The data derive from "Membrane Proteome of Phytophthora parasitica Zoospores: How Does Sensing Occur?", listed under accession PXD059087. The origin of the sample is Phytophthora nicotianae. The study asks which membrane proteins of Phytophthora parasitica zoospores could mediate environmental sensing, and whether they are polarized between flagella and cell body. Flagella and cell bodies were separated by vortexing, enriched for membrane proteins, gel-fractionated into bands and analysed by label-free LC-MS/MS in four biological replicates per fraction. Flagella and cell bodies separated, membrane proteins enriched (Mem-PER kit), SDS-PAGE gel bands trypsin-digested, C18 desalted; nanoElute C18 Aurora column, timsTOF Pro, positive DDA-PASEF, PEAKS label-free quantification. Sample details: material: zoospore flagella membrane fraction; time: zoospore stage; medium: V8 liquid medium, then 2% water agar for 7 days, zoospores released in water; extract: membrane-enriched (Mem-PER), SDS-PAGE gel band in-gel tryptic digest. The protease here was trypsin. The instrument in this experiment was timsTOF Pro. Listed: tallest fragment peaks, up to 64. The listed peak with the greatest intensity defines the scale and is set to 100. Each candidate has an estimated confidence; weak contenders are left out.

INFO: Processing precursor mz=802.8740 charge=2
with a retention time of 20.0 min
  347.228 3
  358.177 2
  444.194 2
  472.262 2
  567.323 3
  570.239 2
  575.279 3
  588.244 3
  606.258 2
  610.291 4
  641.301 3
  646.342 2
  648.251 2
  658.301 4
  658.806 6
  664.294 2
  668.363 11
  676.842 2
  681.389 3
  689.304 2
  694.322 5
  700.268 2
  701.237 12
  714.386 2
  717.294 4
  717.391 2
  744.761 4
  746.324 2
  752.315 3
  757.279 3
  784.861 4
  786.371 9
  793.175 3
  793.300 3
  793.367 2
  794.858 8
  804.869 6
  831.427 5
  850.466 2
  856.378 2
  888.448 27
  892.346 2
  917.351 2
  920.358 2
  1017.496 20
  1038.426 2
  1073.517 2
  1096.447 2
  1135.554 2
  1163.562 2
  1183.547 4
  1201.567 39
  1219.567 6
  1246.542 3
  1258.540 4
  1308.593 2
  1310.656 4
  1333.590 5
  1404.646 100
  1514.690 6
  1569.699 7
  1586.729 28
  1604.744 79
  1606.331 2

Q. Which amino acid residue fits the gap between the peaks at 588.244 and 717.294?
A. Gap of 129.050 observed, consistent with residue mass 129.043 for glutamate (E).

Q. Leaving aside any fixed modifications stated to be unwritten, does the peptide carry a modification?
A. Yes. Modification entry: oxidation on W5.

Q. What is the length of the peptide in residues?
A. 14 residues long.

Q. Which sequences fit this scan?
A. AEANW[+15.9949]EGYTGYVTK
Conf.: 90%

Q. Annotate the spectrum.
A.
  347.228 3 y3+
  358.177 2 unassigned
  444.194 2 unassigned
  472.262 2 unassigned
  567.323 3 y5+
  570.239 2 b5-H2O+
  575.279 3 unassigned
  588.244 3 b5+
  606.258 2 unassigned
  610.291 4 y10++
  641.301 3 unassigned
  646.342 2 unassigned
  648.251 2 unassigned
  658.301 4 y11-H2O++
  658.806 6 y11-NH3++
  664.294 2 unassigned
  668.363 11 y6+
  676.842 2 unassigned
  681.389 3 unassigned
  689.304 2 unassigned
  694.322 5 y12-NH3++
  700.268 2 b6-NH3+
  701.237 12 unassigned
  714.386 2 unassigned
  717.294 4 b6+
  717.391 2 unassigned
  744.761 4 unassigned
  746.324 2 unassigned
  752.315 3 unassigned
  757.279 3 b7-NH3+
  784.861 4 unassigned
  786.371 9 unassigned
  793.175 3 unassigned
  793.300 3 unassigned
  793.367 2 unassigned
  794.858 8 unassigned
  804.869 6 unassigned
  831.427 5 y7+
  850.466 2 unassigned
  856.378 2 unassigned
  888.448 27 y8+
  892.346 2 unassigned
  917.351 2 unassigned
  920.358 2 b8-NH3+
  1017.496 20 y9+
  1038.426 2 b9+
  1073.517 2 unassigned
  1096.447 2 unassigned
  1135.554 2 unassigned
  1163.562 2 unassigned
  1183.547 4 unassigned
  1201.567 39 y10-H2O+
  1219.567 6 y10+
  1246.542 3 unassigned
  1258.540 4 unassigned
  1308.593 2 unassigned
  1310.656 4 unassigned
  1333.590 5 y11+
  1404.646 100 y12+
  1514.690 6 unassigned
  1569.699 7 unassigned
  1586.729 28 unassigned
  1604.744 79 unassigned
  1606.331 2 unassigned

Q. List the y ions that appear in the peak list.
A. y3, y5, y6, y7, y8, y9, y10, y11 and y12.

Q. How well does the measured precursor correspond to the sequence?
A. Using the theoretical m/z of 802.8650, one obtains an error of +11.2 ppm.

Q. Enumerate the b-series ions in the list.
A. b5, b6 and b9.

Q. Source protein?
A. cytochrome-b5 reductase (AM587_10008683, W2GA58), residues 225 to 238; number of other genes with the same peptide: 1.